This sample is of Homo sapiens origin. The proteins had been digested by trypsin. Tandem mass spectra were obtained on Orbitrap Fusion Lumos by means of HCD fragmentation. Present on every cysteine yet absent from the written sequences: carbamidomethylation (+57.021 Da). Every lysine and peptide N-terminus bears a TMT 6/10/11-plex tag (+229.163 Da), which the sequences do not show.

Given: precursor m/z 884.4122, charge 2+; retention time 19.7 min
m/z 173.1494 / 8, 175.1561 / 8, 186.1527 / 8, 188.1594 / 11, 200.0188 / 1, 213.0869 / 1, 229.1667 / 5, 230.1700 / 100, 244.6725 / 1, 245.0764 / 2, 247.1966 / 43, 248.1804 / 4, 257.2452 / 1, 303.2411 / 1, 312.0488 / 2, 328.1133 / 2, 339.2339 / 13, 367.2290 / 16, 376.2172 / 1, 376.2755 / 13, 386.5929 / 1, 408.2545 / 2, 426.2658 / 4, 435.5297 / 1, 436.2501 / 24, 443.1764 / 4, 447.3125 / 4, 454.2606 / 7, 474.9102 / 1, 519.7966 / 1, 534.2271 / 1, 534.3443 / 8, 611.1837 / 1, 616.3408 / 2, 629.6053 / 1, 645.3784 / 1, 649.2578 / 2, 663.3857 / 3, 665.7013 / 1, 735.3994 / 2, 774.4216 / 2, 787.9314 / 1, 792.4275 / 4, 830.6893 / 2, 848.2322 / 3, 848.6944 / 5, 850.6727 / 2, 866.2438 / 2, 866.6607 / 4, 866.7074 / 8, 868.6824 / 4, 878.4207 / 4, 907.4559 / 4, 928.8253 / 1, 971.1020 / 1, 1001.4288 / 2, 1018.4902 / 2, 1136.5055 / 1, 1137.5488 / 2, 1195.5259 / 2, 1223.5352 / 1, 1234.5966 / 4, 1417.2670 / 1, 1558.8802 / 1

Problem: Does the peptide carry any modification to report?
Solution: Yes, the peptide is modified: phosphorylation on S2.

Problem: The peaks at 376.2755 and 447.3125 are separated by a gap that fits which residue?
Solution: Difference 71.0370, in line with alanine (A) (residue mass 71.0371).

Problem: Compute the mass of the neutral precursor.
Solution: The value is 1766.810 Da, the product of (m/z − 1.00728) and 2.

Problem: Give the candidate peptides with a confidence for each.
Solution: HS[+79.9663]PTEDEESAK [99%]

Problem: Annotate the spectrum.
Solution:
376.28  y1
447.31  y2
534.34  y3
663.39  y4
792.43  y5
907.46  y6
1137.55  y8
1234.60  y9
367.23  b1
534.23  b2
645.38  y4-H2O
774.42  y5-H2O
1018.49  y7-H2O
436.25  b2-H3PO4
878.42  b6-H3PO4
1136.51  b8-H3PO4
1223.54  b9-H3PO4
339.23  a1
443.18  internal-PTED
230.17  intact tag

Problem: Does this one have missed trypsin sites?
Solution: No site was missed.

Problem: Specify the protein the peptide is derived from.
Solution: Microtubule-associated protein 1B (MAP1B, P46821), residues 969 to 979.

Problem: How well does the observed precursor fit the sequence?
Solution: The error is -1.8 ppm relative to the theoretical m/z of 884.4138.